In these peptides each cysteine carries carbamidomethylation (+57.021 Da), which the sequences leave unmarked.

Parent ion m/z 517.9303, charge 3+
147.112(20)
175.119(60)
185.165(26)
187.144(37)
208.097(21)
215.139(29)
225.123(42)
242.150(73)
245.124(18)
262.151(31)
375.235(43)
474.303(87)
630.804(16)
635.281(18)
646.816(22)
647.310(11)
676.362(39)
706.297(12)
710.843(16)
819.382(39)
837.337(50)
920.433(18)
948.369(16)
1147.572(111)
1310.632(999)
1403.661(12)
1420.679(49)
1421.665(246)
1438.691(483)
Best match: IQYAREDSDVISR
Probability: 99%
Mods: none
Molecular formula: C65H106N20O24
Calculated monoisotopic mass: 1550.7689 Da
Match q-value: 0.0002
From protein: RRM domain-containing protein (rnp-3, Q21323)
Organism: Caenorhabditis elegans
Order taken from the database: A4-R5, E6-D7, S8-D9
Peaks accounted for: 175.12 = y1+, 262.15 = y2+, 375.24 = y3+, 474.30 = y4+, 676.36 = y6+, 920.43 = y8+, 1147.57 = y10+, 1310.63 = y11+, 1438.69 = y12+, 242.15 = b2+, 245.12 = y2-NH3+, 646.82 = y11-H2O++, 647.31 = y11-NH3++, 1420.68 = y12-H2O+, 1421.67 = y12-NH3+, 710.84 = y12-H2O++, 225.12 = b2-NH3+

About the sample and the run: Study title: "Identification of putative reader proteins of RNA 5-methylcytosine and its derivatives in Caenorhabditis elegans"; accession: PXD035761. Organism of origin: Caenorhabditis elegans. Experimental condition: material: whole worm lysate, RNA bait pulldown; time: gravid adult; medium: NGM plates with E. coli HB101. The protease here was trypsin. Run on Q Exactive. Fragments with a clear isotope pattern were recalculated as singly charged ions.